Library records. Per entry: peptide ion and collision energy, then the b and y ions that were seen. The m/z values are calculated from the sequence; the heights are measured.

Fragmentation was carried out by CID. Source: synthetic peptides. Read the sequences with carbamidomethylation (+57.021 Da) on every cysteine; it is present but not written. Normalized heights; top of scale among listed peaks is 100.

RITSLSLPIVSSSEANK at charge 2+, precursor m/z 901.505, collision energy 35
261.156 2 <y2>
270.192 1 <b2>
332.193 7 <y3>
371.240 2 <b3>
411.204 1 <y8 2+>
434.766 4 <b8 2+>
458.272 3 <b4>
461.235 4 <y4>
491.308 2 <b9 2+>
516.272 1 <y10 2+>
540.842 3 <b10 2+>
548.267 6 <y5>
571.356 9 <b5>
584.358 3 <b11 2+>
616.330 1 <y12 2+>
635.299 11 <y6>
658.388 14 <b6>
671.390 1 <b13 2+>
716.388 2 <y14 2+>
722.332 43 <y7>
735.912 2 <b14 2+>
766.912 1 <y15 2+>
771.430 100 <b15 2+>
771.472 100 <b7>
821.400 23 <y8>
823.454 4 <y16 2+>
868.525 8 <b8>
934.484 3 <y9>
981.609 36 <b9>
1031.537 64 <y10>
1080.678 67 <b10>
1144.621 8 <y11>
1167.710 17 <b11>
1231.653 10 <y12>
1254.742 11 <b12>
1341.774 7 <b13>
1344.737 3 <y13>
1431.769 2 <y14>
1470.816 22 <b14>
1532.817 1 <y15>
1541.853 16 <b15>
1645.901 2 <y16>
1655.896 8 <b16>

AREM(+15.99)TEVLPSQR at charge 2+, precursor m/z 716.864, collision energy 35
228.146 4 <b2>
303.178 3 <y2>
350.211 1 <y6 2+>
357.188 8 <b3>
390.210 3 <y3>
414.732 1 <y7 2+>
417.195 1 <b7 2+>
465.256 1 <y8 2+>
473.737 1 <b8 2+>
487.262 69 <y4>
504.223 4 <b4>
522.263 3 <b9 2+>
538.774 1 <y9 2+>
600.346 27 <y5>
603.295 3 <y10 2+>
605.271 4 <b5>
629.808 3 <b11 2+>
681.346 6 <y11 2+>
699.415 100 <y6>
734.314 18 <b6>
828.457 20 <y7>
833.382 13 <b7>
929.505 22 <y8>
946.466 59 <b8>
1043.519 1 <b9>
1076.541 6 <y9>
1130.551 3 <b10>
1205.583 11 <y10>
1258.610 14 <b11>

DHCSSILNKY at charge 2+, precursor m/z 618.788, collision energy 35
182.081 14 <y1>
253.093 62 <b2>
294.098 1 <b5 2+>
310.176 51 <y2>
325.697 1 <y5 2+>
369.213 1 <y6 2+>
407.182 10 <b7 2+>
413.124 34 <b3>
424.219 27 <y3>
464.203 3 <b8 2+>
492.745 4 <y8 2+>
500.156 17 <b4>
528.251 17 <b9 2+>
537.303 47 <y4>
561.274 87 <y9 2+>
587.188 21 <b5>
650.387 8 <y5>
700.272 41 <b6>
737.419 29 <y6>
813.356 100 <b7>
824.451 66 <y7>
927.399 70 <b8>
984.482 91 <y8>
1055.494 10 <b9>
1121.541 1 <y9>

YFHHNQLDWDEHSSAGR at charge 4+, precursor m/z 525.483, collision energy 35
152.092 1 <y3 2+>
175.119 2 <y1>
195.608 2 <y4 2+>
205.438 1 <y6 3+>
224.603 1 <b3 2+>
232.140 3 <y2>
239.124 1 <y5 2+>
248.453 1 <y7 3+>
276.458 2 <b6 3+>
293.132 4 <b4 2+>
303.178 5 <y3>
307.654 13 <y6 2+>
311.139 10 <b2>
314.152 2 <b7 3+>
350.154 6 <b5 2+>
352.495 1 <b8 3+>
372.175 34 <y7 2+>
387.164 2 <y10 3+>
390.210 17 <y4>
414.183 36 <b6 2+>
414.521 36 <b9 3+>
429.689 11 <y8 2+>
448.198 17 <b3>
467.544 8 <y12 3+>
470.725 19 <b7 2+>
477.242 40 <y5>
495.878 7 <b11 3+>
505.559 13 <y13 3+>
528.238 3 <b8 2+>
541.564 6 <b12 3+>
551.245 15 <y14 3+>
570.575 6 <b13 3+>
580.242 68 <y10 2+>
585.257 15 <b4>
596.931 80 <y15 3+>
614.300 9 <y6>
621.278 9 <b9 2+>
623.264 5 <b15 3+>
636.784 45 <y11 2+>
642.271 2 <b16 3+>
678.791 100 <b10 2+>
699.300 5 <b5>
700.813 7 <y12 2+>
743.313 14 <b11 2+>
743.343 14 <y7>
757.835 9 <y13 2+>
811.842 1 <b12 2+>
826.364 4 <y14 2+>
827.358 8 <b6>
855.358 1 <b13 2+>
858.370 3 <y8>
934.393 1 <b15 2+>
940.442 2 <b7>
1044.449 1 <y9>
1055.469 1 <b8>
1159.476 1 <y10>
1241.549 1 <b9>

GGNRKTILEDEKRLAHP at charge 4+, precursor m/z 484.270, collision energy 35
171.768 1 <b5 3+>
193.101 1 <b4 2+>
198.455 1 <y5 3+>
219.129 1 <y4 2+>
229.093 1 <b3>
241.154 1 <y6 3+>
243.145 1 <b7 3+>
253.130 1 <y2>
257.148 1 <b5 2+>
280.840 1 <b8 3+>
284.168 1 <y7 3+>
297.180 1 <y5 2+>
307.672 2 <b6 2+>
322.510 1 <y8 3+>
324.167 1 <y3>
361.227 9 <y6 2+>
364.214 2 <b7 2+>
365.524 1 <y9 3+>
385.194 1 <b4>
403.219 1 <y10 3+>
405.211 1 <b11 3+>
420.756 2 <b8 2+>
425.748 7 <y7 2+>
437.251 1 <y4>
440.914 3 <y11 3+>
485.277 1 <b9 2+>
499.943 1 <b13 3+>
513.289 8 <b5>
517.295 1 <y13 3+>
542.791 4 <b10 2+>
547.783 5 <y9 2+>
561.316 1 <b15 3+>
593.352 2 <y5>
604.325 11 <y10 2+>
607.003 100 <b16 3+>
607.312 100 <b11 2+>
607.343 100 <y15 3+>
626.350 1 <y16 3+>
660.867 4 <y11 2+>
671.360 1 <b12 2+>
711.391 1 <y12 2+>
721.447 1 <y6>
727.421 1 <b7>
749.410 1 <b13 2+>
775.438 1 <y13 2+>
840.505 1 <b8>
841.471 1 <b15 2+>
850.489 1 <y7>
853.489 1 <y14 2+>
910.000 1 <b16 2+>
969.548 1 <b9>
1084.575 1 <b10>
1213.617 1 <b11>

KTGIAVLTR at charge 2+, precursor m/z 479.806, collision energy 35
175.119 2 <y1>
200.631 1 <b4 2+>
230.150 5 <b2>
236.150 1 <b5 2+>
276.167 3 <y2>
280.182 1 <y5 2+>
287.171 1 <b3>
342.226 1 <b7 2+>
365.235 1 <y7 2+>
389.251 8 <y3>
400.255 6 <b4>
415.758 1 <y8 2+>
471.293 100 <b5>
488.319 11 <y4>
559.356 39 <y5>
570.361 3 <b6>
672.440 5 <y6>
683.445 2 <b7>
729.462 60 <y7>
784.493 3 <b8>
830.509 93 <y8>

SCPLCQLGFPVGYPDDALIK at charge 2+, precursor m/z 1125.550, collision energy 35
345.123 1 <b3>
373.281 1 <y3>
444.318 2 <y4>
458.207 1 <b4>
559.345 3 <y5>
594.319 1 <y11 2+>
618.237 1 <b5>
674.372 2 <y6>
696.364 1 <y13 2+>
746.296 1 <b6>
771.425 30 <y7>
859.380 9 <b7>
896.951 2 <y16 2+>
916.402 4 <b8>
934.488 4 <y8>
953.493 1 <y17 2+>
991.509 29 <y9>
1002.019 45 <y18 2+>
1063.470 43 <b9>
1090.578 3 <y10>
1160.523 1 <b10>
1187.631 100 <y11>
1259.591 15 <b11>
1316.613 4 <b12>
1334.699 11 <y12>
1391.721 29 <y13>
1479.676 17 <b13>
1504.805 10 <y14>
1576.729 1 <b14>
1632.863 4 <y15>
1691.756 1 <b15>
1792.894 3 <y16>
1806.783 2 <b16>
1877.820 1 <b17>
1905.978 1 <y17>
1990.904 1 <b18>

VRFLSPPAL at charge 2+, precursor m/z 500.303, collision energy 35
203.139 1 <y2>
256.177 2 <b2>
258.668 1 <b4 2+>
300.192 7 <y3>
302.184 1 <b5 2+>
350.711 7 <b6 2+>
397.245 98 <y4>
399.237 19 <b7 2+>
403.245 1 <b3>
434.756 100 <b8 2+>
450.769 1 <y8 2+>
484.277 19 <y5>
516.329 18 <b4>
597.361 1 <y6>
603.361 96 <b5>
700.414 2 <b6>
744.429 3 <y7>
797.467 1 <b7>
868.504 18 <b8>
900.530 1 <y8>

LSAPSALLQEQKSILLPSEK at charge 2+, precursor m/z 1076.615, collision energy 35
363.187 4 <y3>
369.213 4 <b4>
456.245 1 <b5>
460.240 100 <y4>
527.282 3 <b6>
573.324 27 <y5>
633.856 1 <b12 2+>
636.364 1 <y11 2+>
640.366 4 <b7>
677.372 1 <b13 2+>
686.408 22 <y6>
700.393 1 <y12 2+>
753.451 5 <b8>
756.935 2 <y13 2+>
790.456 1 <b15 2+>
799.492 7 <y7>
813.477 6 <y14 2+>
846.998 2 <b16 2+>
881.509 6 <b9>
886.524 21 <y8>
892.512 3 <y16 2+>
895.525 2 <b17 2+>
941.038 39 <y17 2+>
1010.552 8 <b10>
1014.619 12 <y9>
1138.610 7 <b11>
1142.678 12 <y10>
1266.705 7 <b12>
1271.721 20 <y11>
1353.737 4 <b13>
1399.779 20 <y12>
1466.821 13 <b14>
1512.863 17 <y13>
1579.905 27 <b15>
1625.947 6 <y14>
1692.990 67 <b16>
1696.984 3 <y15>
1784.016 1 <y16>
1790.042 1 <b17>
1877.074 1 <b18>
1881.069 1 <y17>
1952.106 1 <y18>

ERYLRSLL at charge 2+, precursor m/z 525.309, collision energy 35
245.186 1 <y2>
281.653 1 <b4 2+>
286.151 3 <b2>
301.205 1 <y5 2+>
332.218 1 <y3>
359.703 9 <b5 2+>
382.737 1 <y6 2+>
403.219 9 <b6 2+>
449.214 1 <b3>
459.761 14 <b7 2+>
460.787 100 <y7 2+>
488.319 4 <y4>
562.298 2 <b4>
601.403 4 <y5>
718.399 1 <b5>
764.466 13 <y6>
805.432 1 <b6>
918.516 1 <b7>
920.568 1 <y7>

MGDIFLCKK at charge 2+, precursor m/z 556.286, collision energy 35
189.069 6 <b2>
275.208 6 <y2>
304.096 63 <b3>
348.199 3 <y5 2+>
404.741 14 <y6 2+>
417.180 12 <b4>
435.238 27 <y3>
462.255 31 <y7 2+>
483.233 1 <b8 2+>
490.765 49 <y8 2+>
548.323 89 <y4>
564.249 3 <b5>
677.333 12 <b6>
695.391 100 <y5>
808.475 44 <y6>
837.363 7 <b7>
923.502 13 <y7>
965.458 8 <b8>
980.523 32 <y8>

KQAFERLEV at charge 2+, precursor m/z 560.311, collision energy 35
238.137 1 <b4 2+>
247.129 1 <y2>
257.161 6 <b2>
328.198 4 <b3>
360.213 1 <y3>
380.709 2 <b6 2+>
396.716 1 <y6 2+>
432.235 1 <y7 2+>
437.251 6 <b7 2+>
475.266 3 <b4>
496.264 6 <y8 2+>
501.772 83 <b8 2+>
516.314 16 <y4>
604.309 5 <b5>
645.357 13 <y5>
760.410 4 <b6>
792.425 30 <y6>
863.462 100 <y7>
873.494 3 <b7>
991.521 96 <y8>
1002.537 3 <b8>

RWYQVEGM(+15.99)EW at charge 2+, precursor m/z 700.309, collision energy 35
205.097 6 <y1>
334.140 30 <y2>
343.188 8 <b2>
367.193 1 <b5 2+>
431.714 1 <b6 2+>
460.225 1 <b7 2+>
481.175 6 <y3>
506.251 26 <b3>
533.742 10 <b8 2+>
538.197 40 <y4>
598.264 55 <b9 2+>
634.310 42 <b4>
667.239 68 <y5>
733.378 100 <b5>
766.308 30 <y6>
862.421 84 <b6>
894.366 17 <y7>
919.442 9 <b7>
1057.430 7 <y8>
1066.477 51 <b8>
1195.520 50 <b9>